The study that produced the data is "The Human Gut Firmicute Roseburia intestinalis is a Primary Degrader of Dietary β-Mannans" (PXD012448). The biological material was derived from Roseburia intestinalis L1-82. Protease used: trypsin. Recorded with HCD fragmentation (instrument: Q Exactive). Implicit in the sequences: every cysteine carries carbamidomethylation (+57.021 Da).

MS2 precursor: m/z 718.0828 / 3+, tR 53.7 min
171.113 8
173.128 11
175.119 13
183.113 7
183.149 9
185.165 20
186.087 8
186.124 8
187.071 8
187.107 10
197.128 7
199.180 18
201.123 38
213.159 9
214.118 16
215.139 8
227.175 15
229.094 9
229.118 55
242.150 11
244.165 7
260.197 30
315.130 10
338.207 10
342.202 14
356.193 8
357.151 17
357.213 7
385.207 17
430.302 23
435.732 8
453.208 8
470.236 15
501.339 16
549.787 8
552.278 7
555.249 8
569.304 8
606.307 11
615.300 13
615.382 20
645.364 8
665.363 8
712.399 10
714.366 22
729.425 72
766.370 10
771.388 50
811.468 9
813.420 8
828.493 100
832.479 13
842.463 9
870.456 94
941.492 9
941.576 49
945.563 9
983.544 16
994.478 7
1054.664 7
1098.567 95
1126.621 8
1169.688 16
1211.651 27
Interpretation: KVEEEVGVIDILVNNAGIIK
Match confidence: 0.99
Calculated monoisotopic mass: 2151.2151 Da | Mass error: +5.3 ppm | Explained intensity: 80% | Cleavages seen: 14 of 19 | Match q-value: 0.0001 | Protein match: Gluconate 5-dehydrogenase (gno, C7G7L0) | Position in protein: 81-100 | Order taken from the database: K1-E3, G17-I18, I19-K20
Fragment annotation:
GI internal	171.113
VI-CO internal	185.165
NA internal	186.087
VN-CO internal	186.124
IL-CO internal	199.180
VE-CO internal	201.123
VI internal	213.159
VN internal	214.118
IL internal	227.175
NN internal	229.094
VE internal	229.118
AGI internal	242.150
y2	260.197
IDI internal	342.202
NAGI internal	356.193
NNAG internal	357.151
b3	357.213
EVGV internal	385.207
y4	430.302
b8 2+	435.732
y5	501.339
b10 2+	549.787
b5	615.300
y6	615.382
b13 2+	712.399
b6	714.366
y7	729.425
b7	771.388
y8-NH3	811.468
y8	828.493
a8	842.463
b8	870.456
y9	941.576
b9	983.544
y10	1054.664
b10	1098.567
y11	1169.688
b11	1211.651